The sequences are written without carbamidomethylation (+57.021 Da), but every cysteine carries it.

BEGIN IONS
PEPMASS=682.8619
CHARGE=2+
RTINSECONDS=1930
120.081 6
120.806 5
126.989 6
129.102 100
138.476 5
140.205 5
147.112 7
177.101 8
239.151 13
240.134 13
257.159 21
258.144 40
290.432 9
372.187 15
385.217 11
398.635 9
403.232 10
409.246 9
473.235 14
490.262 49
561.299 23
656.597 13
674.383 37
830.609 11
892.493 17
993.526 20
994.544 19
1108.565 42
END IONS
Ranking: {"KQDTFALASQQK": "99%"}
Modified residues: none | Molecular formula: C59H97N17O20 | Monoisotopic mass: 1363.7096 Da | Explained intensity: 78% | Source protein: 3-ketoacyl-CoA thiolase, peroxisomal (ACAA1, P09110) | Protein's organism: Homo sapiens | Observed mass: 1363.709 Da | Order not fixed by the main ion series: K1-Q2, F5-A6
Fragment annotation: 120.081 -> imm(F); 129.102 -> y1-H2O; 147.112 -> y1; 239.151 -> b2-H2O; 240.134 -> b2-NH3; 257.159 -> b2; 258.144 -> y2-NH3; 372.187 -> b3; 385.217 -> y3-H2O; 403.232 -> y3; 473.235 -> b4; 490.262 -> y4; 561.299 -> y5; 674.383 -> y6; 892.493 -> y8; 1108.565 -> y10

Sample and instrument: Species sampled: Homo sapiens. These are HCD spectra.